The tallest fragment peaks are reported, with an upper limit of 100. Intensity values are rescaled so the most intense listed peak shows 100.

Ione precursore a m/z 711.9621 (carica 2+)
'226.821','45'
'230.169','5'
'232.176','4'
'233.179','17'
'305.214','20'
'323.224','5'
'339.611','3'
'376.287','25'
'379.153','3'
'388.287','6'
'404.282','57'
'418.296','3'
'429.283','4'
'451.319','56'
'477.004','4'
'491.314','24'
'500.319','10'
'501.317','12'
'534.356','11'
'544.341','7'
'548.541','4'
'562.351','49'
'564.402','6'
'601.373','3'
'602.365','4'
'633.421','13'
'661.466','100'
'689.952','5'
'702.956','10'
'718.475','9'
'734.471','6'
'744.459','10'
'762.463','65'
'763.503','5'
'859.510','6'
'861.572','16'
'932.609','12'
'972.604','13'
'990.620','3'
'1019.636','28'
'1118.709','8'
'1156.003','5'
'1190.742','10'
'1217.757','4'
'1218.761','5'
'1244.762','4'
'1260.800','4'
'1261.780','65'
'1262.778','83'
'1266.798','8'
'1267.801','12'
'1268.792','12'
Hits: {"[+304.2071]-VSAVTPIK[+304.2071]": 0.99}
Modified residues: a TMTpro tag on the N-terminus and a TMTpro tag on K8 | Formula: C53[13C]14H117N11[15N]4O17 | Theoretical neutral mass: 1421.9103 Da | Share of listed intensity explained: 47% | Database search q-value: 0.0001 | Protein match: Polysaccharide chain length determinant N-terminal domain-containing protein (Bd3280, Q6MI89) | Location: 165-172 | Taxon: Bdellovibrio bacteriovorus | Measured neutral mass: 1421.910 Da | Order not shown by the fragments: V4-T5
Explained peaks: b(5) (762.463); b(1) (404.282); y(1) (451.319); b(3) (562.351); y(7) (1019.636); a(1) (376.287); b(2) (491.314); whole tag (305.214); y(5) (861.572); b(7) (972.604); y(6) (932.609); y(7)-H2O^2+ (501.317); a(3) (534.356); b(5)-H2O (744.459); precursor-H2O^2+ (702.956); b(3)-H2O (544.341); y(2) (564.402); a(5) (734.471)

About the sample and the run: The sample was obtained from Bdellovibrio bacteriovorus HD100. Sample conditions: strain: HD100 and K-12 MG1655; material: cell pellet; genotype: wild type; medium: Ca/HEPES buffer. Protease used: trypsin. The mass spectrometer was Orbitrap Fusion Lumos.